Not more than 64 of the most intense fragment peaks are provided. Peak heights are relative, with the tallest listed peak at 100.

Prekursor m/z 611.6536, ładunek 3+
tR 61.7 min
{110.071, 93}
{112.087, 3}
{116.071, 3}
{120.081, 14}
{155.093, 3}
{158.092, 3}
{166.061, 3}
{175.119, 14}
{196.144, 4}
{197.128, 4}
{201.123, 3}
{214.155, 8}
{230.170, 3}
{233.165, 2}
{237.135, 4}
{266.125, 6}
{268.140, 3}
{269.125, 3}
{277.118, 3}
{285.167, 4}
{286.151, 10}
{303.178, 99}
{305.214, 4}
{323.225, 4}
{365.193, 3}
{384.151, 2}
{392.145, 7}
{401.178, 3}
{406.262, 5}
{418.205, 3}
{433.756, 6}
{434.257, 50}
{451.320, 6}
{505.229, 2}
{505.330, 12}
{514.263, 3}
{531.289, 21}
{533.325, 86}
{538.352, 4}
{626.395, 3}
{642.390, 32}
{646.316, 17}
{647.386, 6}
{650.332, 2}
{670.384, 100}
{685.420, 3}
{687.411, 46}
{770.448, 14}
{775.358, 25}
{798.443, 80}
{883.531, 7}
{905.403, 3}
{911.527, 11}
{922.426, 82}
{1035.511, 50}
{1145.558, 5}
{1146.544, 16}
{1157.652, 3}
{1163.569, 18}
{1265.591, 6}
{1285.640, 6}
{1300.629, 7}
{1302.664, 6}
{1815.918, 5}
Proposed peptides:
#1 [+304.2071]-EVHQIFEDLDQR	near certain, 99%
Calculated mass: 1831.9389 Da
Explained intensity: 87%
Organism: Rattus norvegicus
Observed mass: 1831.939 Da
Order not shown by the fragments: none
Peak annotations:
m/z 110.07: H immonium
m/z 112.09: R-NH3 immonium
m/z 120.08: F immonium
m/z 158.09: y1-NH3
m/z 175.12: y1
m/z 237.14: int(VH)
m/z 266.13: int(HQ)
m/z 277.12: int(FE)
m/z 285.17: y2-H2O
m/z 286.15: y2-NH3
m/z 303.18: y2
m/z 305.21: intact tag
m/z 365.19: int(VHQ)
m/z 392.15: int(FED)
m/z 401.18: y3-NH3
m/z 406.26: a1
m/z 418.21: y3
m/z 434.26: b1
m/z 505.23: int(IFED)
m/z 505.33: a2
m/z 514.26: y4-NH3
m/z 531.29: y4
m/z 533.33: b2
m/z 642.39: a3
m/z 646.32: y5
m/z 670.38: b3
m/z 770.45: a4
m/z 775.36: y6
m/z 798.44: b4
m/z 883.53: a5
m/z 905.40: y7-NH3
m/z 911.53: b5
m/z 922.43: y7
m/z 1035.51: y8
m/z 1145.56: y9-H2O
m/z 1146.54: y9-NH3
m/z 1163.57: y9
m/z 1285.64: b8-NH3
m/z 1300.63: y10
m/z 1302.66: b8

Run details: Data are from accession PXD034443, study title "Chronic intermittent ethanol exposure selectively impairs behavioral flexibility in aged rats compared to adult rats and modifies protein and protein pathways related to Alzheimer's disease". Taxonomy: Rattus norvegicus. Sample conditions: material: hippocampus; time: young adult (8 weeks old at start); tmt mix: ethanol gavage and water gavage rats; fraction: 15. Proteolysis was carried out with trypsin. What were the spectra measured on? Q Exactive HF.